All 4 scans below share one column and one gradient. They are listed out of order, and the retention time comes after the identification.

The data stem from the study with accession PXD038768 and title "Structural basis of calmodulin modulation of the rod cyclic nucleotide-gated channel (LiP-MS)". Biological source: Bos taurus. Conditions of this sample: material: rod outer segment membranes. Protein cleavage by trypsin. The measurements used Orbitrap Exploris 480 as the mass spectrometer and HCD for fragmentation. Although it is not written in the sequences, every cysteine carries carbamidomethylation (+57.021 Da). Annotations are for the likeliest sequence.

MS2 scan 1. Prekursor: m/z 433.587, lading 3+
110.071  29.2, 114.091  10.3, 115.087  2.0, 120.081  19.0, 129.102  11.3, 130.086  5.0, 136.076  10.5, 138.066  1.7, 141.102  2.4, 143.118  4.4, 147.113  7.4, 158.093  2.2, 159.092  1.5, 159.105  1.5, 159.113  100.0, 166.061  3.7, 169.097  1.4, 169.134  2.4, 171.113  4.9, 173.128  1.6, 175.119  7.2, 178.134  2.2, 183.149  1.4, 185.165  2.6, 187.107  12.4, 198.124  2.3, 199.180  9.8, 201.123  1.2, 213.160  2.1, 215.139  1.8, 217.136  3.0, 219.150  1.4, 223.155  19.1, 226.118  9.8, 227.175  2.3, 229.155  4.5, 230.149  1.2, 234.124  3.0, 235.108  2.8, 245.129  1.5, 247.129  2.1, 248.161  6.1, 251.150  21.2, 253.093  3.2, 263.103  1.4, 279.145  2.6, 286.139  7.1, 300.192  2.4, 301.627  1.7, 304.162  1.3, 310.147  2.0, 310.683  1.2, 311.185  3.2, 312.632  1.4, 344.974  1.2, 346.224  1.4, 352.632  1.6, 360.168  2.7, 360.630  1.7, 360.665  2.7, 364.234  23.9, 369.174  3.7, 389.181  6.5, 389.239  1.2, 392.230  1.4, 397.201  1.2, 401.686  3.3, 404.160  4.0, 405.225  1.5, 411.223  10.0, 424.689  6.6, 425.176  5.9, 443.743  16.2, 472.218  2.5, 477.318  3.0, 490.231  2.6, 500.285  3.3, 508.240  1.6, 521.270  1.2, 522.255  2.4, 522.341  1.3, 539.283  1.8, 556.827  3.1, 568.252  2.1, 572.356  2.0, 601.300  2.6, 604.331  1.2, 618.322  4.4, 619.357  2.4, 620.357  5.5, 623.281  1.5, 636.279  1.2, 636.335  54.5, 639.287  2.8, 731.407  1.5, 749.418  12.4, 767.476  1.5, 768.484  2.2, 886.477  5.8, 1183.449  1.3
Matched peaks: y1 at 147.113; y2 at 248.161; y3 at 411.223; y4 at 539.283; y5 at 636.335; y6 at 749.418; y7 at 886.477; y7 2+ at 443.743; y8 2+ at 500.285; y9 2+ at 556.827; b2 at 187.107; b3 at 300.192; y1-H2O at 129.102; y1-NH3 at 130.086; y2-H2O at 230.149; y4-H2O at 521.270; y4-NH3 at 522.255; y5-H2O at 618.322; y6-H2O at 731.407; b2-H2O at 169.097; a2 at 159.113; internal VI-CO at 185.165; internal PQ-CO at 198.124; internal II-CO at 199.180; internal VI at 213.160; internal IH-CO at 223.155; internal PQ at 226.118; internal II at 227.175; internal IH at 251.150; internal IIH at 364.234; internal PQY at 389.181; internal IIHI at 477.318; internal PQYT at 490.231; imm. H at 110.071; imm. Y at 136.076
Hits:
1. SVIIHIPQYTK, confident, 99%
Retention time: 74.0 min

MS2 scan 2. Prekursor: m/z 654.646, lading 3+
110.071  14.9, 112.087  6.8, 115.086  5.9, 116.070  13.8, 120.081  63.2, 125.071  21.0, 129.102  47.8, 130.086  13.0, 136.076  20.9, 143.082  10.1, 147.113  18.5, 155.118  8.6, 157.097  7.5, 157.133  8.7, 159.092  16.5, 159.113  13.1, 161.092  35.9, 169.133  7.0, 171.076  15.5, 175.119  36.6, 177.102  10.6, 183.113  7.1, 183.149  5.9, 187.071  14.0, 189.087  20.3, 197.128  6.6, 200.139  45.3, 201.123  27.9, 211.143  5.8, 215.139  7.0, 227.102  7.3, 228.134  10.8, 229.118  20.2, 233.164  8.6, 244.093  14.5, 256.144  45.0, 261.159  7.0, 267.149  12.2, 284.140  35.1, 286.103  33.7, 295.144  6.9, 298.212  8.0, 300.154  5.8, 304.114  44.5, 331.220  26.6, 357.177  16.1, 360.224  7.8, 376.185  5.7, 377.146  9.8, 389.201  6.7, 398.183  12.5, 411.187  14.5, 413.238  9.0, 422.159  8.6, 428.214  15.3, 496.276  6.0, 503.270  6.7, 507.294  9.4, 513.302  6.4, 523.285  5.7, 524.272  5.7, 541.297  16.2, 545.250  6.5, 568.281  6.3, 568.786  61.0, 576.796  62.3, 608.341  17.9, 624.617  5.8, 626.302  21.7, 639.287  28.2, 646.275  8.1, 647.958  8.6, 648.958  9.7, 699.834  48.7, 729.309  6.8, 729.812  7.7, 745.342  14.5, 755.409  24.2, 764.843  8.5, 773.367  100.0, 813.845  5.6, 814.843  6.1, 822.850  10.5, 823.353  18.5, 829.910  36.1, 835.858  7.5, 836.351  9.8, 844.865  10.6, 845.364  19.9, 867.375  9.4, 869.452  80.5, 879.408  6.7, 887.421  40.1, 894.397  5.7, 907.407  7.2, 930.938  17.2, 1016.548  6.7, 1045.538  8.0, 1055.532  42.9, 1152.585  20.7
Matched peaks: y1 at 175.119; y2 at 331.220; y4 at 503.270; y9 2+ at 568.786; y10 2+ at 626.302; y11 2+ at 699.834; y12 2+ at 773.367; y13 2+ at 829.910; y14 2+ at 887.421; y15 2+ at 930.938; b2 at 189.087; b3 at 304.114; y5-NH3 at 646.275; y6-NH3 at 745.342; b2-H2O at 171.076; b3-H2O at 286.103; a2 at 161.092; internal DIF at 376.185; internal FDN at 377.146; imm. R-NH3 at 112.087; imm. F at 120.081
Hits:
1. TSDIFFDNFIVCGDRR, confident, 99%
Retention time: 113.3 min

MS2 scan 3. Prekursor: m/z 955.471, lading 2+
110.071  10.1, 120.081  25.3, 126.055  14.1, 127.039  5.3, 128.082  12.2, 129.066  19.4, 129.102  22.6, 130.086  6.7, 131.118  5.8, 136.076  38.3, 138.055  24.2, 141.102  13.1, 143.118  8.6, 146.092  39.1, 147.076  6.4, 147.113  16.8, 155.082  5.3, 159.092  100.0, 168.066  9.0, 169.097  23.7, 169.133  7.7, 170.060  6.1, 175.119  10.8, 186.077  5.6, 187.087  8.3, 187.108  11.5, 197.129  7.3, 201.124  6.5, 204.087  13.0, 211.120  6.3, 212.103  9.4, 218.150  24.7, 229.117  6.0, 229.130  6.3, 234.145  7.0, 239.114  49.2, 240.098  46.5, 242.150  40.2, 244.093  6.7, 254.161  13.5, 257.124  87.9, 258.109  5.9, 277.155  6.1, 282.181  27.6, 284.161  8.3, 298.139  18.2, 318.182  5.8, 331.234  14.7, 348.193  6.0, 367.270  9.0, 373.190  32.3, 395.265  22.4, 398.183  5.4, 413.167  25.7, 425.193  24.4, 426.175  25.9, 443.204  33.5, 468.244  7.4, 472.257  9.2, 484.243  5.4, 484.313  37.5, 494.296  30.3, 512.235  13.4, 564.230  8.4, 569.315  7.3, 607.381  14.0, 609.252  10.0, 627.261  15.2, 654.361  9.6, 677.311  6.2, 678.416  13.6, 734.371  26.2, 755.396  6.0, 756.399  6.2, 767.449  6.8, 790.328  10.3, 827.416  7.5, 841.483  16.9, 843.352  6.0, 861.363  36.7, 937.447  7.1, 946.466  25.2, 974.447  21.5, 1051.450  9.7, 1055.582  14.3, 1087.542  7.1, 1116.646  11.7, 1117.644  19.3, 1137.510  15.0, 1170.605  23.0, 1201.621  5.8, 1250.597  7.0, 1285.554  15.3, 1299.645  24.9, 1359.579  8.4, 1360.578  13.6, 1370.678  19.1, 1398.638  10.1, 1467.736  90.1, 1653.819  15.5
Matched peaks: y1 at 147.113; y2 at 218.150; y3 at 331.234; y4 at 494.296; y5 at 607.381; y6 at 678.416; y7 at 841.483; y9 at 1055.582; y10 at 1170.605; y11 at 1299.645; y12 at 1370.678; y13 at 1467.736; y13 2+ at 734.371; y14 at 1653.819; y14 2+ at 827.416; b2 at 257.124; b3 at 443.204; y1-H2O at 129.102; y1-NH3 at 130.086; y2-NH3 at 201.124; b2-H2O at 239.114; b2-NH3 at 240.098; b3-H2O at 425.193; b3-NH3 at 426.175; b9-H2O at 1051.450; b11-H2O at 1285.554; b12-H2O at 1398.638; a2 at 229.130; precursor-H2O 2+ at 946.466; internal PA-CO at 141.102; internal PA at 169.097; internal IY at 277.155; internal PAE at 298.139; internal YAI at 348.193; internal PAED at 413.167; internal PAEDV at 512.235; internal PAEDVD at 627.261; imm. Y at 136.076; imm. W at 159.092
Hits:
1. QQWPAEDVDYAIYLAK, confident, 99%
Retention time: 113.7 min

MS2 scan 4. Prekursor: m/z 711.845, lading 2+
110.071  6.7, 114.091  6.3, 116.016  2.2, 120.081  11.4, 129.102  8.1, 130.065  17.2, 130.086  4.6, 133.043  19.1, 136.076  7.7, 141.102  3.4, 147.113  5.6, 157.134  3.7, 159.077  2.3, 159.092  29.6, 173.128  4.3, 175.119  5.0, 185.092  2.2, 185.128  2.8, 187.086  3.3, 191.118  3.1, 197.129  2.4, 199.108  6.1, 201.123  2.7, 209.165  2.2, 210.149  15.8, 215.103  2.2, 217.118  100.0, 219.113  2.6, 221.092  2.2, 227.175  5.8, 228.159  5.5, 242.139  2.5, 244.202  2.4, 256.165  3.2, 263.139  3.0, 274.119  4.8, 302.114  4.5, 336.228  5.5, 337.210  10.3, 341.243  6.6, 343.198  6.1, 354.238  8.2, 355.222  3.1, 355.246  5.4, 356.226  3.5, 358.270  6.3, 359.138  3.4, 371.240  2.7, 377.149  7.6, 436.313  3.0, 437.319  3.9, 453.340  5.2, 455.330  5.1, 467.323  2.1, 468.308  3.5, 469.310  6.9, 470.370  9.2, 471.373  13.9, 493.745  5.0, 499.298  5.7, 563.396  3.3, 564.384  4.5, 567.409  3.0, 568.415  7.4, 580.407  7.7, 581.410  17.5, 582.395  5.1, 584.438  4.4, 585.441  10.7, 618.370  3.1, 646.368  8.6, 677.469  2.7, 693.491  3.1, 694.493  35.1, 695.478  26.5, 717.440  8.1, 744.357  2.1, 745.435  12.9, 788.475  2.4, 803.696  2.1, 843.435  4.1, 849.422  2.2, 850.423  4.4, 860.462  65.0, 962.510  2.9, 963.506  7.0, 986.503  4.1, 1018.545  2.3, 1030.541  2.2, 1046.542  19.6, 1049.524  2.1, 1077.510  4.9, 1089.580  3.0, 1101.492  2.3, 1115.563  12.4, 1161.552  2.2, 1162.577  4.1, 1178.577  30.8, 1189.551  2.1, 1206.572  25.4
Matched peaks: y2 at 217.118; y3 at 377.149; b3 at 371.240; b4 at 499.298; b5 at 646.368; b6 at 745.435; b7 at 860.462; b8 at 1046.542; b9 at 1206.572; y2-H2O at 199.108; y3-H2O at 359.138; b7-NH3 at 843.435; b9-NH3 at 1189.551; a5 at 618.370; a6 at 717.440; a8 at 1018.545; a9 at 1178.577; internal TIQ at 343.198; imm. F at 120.081; imm. C(cam) at 133.043; imm. W at 159.092
Hits:
1. RTIQFVDWCPT, confident, 99%
Retention time: 93.8 min